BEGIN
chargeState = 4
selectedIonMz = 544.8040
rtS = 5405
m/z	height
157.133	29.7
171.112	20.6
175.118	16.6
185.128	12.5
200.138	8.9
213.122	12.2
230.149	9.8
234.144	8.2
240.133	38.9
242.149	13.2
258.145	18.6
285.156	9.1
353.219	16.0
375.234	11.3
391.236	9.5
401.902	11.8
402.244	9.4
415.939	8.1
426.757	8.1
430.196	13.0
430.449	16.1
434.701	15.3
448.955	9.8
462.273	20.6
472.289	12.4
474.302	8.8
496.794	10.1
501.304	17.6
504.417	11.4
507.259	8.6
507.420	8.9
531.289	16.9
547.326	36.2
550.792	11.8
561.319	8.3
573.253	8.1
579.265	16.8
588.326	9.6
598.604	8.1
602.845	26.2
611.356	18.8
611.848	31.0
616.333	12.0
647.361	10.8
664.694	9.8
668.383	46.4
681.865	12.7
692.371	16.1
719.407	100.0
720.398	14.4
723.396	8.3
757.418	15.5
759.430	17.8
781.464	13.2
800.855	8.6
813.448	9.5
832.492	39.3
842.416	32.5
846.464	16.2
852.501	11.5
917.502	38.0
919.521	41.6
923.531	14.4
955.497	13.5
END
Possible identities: {"ALTQHYGAIQGLAALGHTVVR": 0.99}
Modified residues: none; Chemical formula: C97H158N30O27; Calculated monoisotopic mass: 2175.1913 Da; Precursor mass error: -2.0 ppm; Bond coverage: 12 of 20; Neutral mass: 2175.187 Da; Residues the ladder does not order: A1-L2, T3-Q4, H5-A8, G11-L12, T18-V20
Assignments:
ion	m/z
a2	157.133
y1	175.118
b2	185.128
internal GAI	242.149
y7++	391.236
y8++	426.757
y9++	462.273
y4	474.302
y11++	547.326
y17+++	588.326
y12-NH3++	602.845
y5	611.356
y19+++	664.694
y6	668.383
y7	781.464
b8	842.416
y8	852.501
y9	923.531
b9	955.497

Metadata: The biological source of the sample is Arabidopsis thaliana. Enzyme used for proteolysis: trypsin.